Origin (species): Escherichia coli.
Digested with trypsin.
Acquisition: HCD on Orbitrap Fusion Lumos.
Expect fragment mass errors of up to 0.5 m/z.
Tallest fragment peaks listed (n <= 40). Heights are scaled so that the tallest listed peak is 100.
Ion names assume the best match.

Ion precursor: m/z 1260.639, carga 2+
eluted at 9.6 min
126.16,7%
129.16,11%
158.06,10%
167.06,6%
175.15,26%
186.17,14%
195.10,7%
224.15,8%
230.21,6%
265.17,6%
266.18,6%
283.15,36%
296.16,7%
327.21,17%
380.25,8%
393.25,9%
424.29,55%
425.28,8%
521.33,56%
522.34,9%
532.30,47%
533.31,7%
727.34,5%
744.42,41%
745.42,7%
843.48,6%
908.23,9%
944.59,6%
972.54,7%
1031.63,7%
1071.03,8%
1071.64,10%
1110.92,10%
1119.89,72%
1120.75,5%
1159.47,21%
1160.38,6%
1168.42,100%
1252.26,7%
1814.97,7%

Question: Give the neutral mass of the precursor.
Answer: Mass (neutral) 2519.263 Da, computed as (m/z − 1.00728) × 2.

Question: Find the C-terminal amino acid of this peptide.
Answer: Arginine, i.e. R.

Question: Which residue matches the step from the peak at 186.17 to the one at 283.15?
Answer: The match is proline (P): gap 96.98, residue mass 97.05.

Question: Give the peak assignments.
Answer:
175.15,y1
532.30,y4
744.42,y6
843.48,y7
944.59,y8
1159.47,y10
1814.97,y16
908.23,y16++
1071.03,y19++
1119.89,y20++
1168.42,y21++
186.17,b2
283.15,b3
380.25,b4
727.34,y6-NH3
265.17,b3-H2O
158.06,a2 or y1-NH3
533.31,y4 iso1
1160.38,y10 iso1

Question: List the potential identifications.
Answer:
  NAPPPTKPVETQTQSTVPDKNDR [99%]

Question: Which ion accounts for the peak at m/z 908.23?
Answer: The peak at m/z 908.23 belongs to y16++, i.e. the last 16 residues (PVETQTQSTVPDKNDR), charge 2+.

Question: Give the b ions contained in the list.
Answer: b2, b3 and b4.

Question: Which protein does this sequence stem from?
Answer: LPS-assembly lipoprotein LptM (lptM, P0ADN8), residues 34 to 56.